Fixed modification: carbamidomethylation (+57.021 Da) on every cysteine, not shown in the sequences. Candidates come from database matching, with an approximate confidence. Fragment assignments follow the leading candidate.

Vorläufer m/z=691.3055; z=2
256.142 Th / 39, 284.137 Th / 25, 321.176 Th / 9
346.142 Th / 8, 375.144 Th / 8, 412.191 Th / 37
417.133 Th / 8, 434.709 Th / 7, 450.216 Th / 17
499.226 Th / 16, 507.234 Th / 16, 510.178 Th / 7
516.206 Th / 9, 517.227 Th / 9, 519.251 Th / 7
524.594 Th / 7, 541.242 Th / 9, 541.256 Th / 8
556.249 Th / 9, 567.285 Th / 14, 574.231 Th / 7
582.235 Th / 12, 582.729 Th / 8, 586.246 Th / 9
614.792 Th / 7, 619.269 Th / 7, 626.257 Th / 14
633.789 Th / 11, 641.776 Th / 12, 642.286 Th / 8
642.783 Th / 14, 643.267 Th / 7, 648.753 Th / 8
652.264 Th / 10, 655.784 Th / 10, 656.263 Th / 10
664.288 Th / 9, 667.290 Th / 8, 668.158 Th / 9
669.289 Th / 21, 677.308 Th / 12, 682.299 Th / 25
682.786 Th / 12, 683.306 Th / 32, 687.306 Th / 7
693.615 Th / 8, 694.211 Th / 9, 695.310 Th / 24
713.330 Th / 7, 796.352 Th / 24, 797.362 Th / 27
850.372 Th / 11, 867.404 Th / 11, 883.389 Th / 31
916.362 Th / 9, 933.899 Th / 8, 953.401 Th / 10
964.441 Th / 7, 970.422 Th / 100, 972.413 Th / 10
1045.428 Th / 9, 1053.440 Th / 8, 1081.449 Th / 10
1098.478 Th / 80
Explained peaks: 321.176 is y3, 450.216 is y4, 507.234 is y5, 695.310 is y7, 796.352 is y8, 883.389 is y9, 970.422 is y10, 1098.478 is y11, 642.783 is y12(2+), 284.137 is b2, 412.191 is b3, 499.226 is b4, 586.246 is b5, 687.306 is b6, 677.308 is y7-18, 953.401 is y10-17, 1081.449 is y11-17, 669.289 is b6-18, 256.142 is a2, 682.299 is parent-18(2+), 682.786 is parent-17(2+), 375.144 is internal STGE
First choice: PWQSSTSTGESSK [99%]
Modified residues: none
Formula: C57H88N16O24
Calculated monoisotopic mass: 1380.6157 Da
Precursor mass error: -14.0 ppm
Intensity explained: 57%

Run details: Sample details: organism: Macaca fascicularis; material: sperm. Proteolytic enzyme: trypsin. Note that the instrument was timsTOF Pro.